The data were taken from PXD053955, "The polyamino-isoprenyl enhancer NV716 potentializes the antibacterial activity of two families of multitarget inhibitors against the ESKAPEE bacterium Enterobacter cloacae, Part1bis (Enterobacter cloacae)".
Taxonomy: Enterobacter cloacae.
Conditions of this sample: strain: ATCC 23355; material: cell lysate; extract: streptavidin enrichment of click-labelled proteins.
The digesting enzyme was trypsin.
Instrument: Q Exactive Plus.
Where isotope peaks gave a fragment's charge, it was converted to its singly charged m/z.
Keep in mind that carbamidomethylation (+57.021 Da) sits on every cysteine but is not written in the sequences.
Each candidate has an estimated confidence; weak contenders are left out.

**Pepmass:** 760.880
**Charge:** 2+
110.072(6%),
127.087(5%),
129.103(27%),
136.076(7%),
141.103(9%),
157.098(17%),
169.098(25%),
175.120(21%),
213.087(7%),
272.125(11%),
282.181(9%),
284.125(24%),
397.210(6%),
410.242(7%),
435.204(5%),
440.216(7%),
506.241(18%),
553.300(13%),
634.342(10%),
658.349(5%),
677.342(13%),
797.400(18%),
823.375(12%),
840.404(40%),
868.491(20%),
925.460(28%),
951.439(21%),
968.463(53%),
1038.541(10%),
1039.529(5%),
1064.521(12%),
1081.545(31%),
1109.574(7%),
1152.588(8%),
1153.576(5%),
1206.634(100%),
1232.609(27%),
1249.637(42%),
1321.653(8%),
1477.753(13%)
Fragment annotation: 129.103 (a2) | 136.076 (Imm-Y) | 141.103 (PA-CO internal) | 157.098 (b2) | 169.098 (PA internal) | 175.120 (y1) | 213.087 (DP internal) | 272.125 (b3) | 282.181 (PAL internal) | 284.125 (DPA internal) | 397.210 (DPAL internal) | 410.242 (PALQ internal) | 435.204 (y3) | 440.216 (b5) | 506.241 (y4) | 553.300 (b6) | 677.342 (y5) | 823.375 (y6-NH3) | 840.404 (y6) | 951.439 (y7-NH3) | 968.463 (y7) | 1064.521 (y8-NH3) | 1081.545 (y8) | 1152.588 (y9) | 1232.609 (y10-NH3) | 1249.637 (y10)
Potential peptides:
1) GVDPALQYK(carb)AMER: probable, 90%
Molecular formula: C65H105N19O21S
Matched intensity: 67%
Bonds covered: 10 of 12
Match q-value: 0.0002
Observed mass: 1519.745 Da